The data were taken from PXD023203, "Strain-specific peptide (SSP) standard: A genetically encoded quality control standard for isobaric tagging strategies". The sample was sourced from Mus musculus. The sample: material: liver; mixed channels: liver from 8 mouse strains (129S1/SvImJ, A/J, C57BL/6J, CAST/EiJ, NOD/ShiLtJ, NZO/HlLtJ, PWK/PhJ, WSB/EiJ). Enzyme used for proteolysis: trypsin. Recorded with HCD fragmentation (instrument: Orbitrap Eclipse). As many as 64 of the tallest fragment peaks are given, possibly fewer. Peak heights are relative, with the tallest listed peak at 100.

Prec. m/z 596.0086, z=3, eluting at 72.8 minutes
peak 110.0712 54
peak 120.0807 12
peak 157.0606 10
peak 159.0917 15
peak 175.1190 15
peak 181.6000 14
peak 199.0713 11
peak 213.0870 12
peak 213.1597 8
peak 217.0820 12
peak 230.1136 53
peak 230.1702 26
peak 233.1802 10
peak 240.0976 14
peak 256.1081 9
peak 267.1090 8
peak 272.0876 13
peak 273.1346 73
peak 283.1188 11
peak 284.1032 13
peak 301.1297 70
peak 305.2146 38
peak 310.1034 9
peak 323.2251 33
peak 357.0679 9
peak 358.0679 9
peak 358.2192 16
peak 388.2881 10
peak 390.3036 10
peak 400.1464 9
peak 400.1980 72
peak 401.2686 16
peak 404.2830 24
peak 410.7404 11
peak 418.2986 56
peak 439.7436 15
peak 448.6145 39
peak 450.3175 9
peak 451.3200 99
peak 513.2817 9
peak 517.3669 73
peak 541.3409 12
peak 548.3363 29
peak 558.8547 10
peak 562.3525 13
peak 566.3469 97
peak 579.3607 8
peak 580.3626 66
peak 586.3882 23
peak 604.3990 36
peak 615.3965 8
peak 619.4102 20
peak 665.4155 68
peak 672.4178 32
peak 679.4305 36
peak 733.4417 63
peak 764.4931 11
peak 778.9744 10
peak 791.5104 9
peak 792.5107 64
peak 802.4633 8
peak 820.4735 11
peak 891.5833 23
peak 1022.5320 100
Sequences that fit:
1. (+304.21)-LVSESSDVVS(+27.99)K(+304.21) - 90%
Molecular formula: C65[13C]14H134N14[15N]4O27
Calculated mass: 1785.0017 Da
Error: +1.3 ppm
Explained intensity: 40%
Backbone bonds with an ion: 9 of 10
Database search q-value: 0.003
From protein: Keratin, type II cytoskeletal 8 (Krt8, P11679)
Measured neutral mass: 1785.004 Da
Fragment matches: 305.2146 is intact tag, 390.3036 is a1, 418.2986 is b1, 451.3200 is y1, 517.3669 is b2, 548.3363 is y2-H2O, 566.3469 is y2, 586.3882 is b3-H2O, 604.3990 is b3, 665.4155 is y3, 733.4417 is b4, 802.4633 is b5-H2O, 820.4735 is b5, 1022.5320 is b7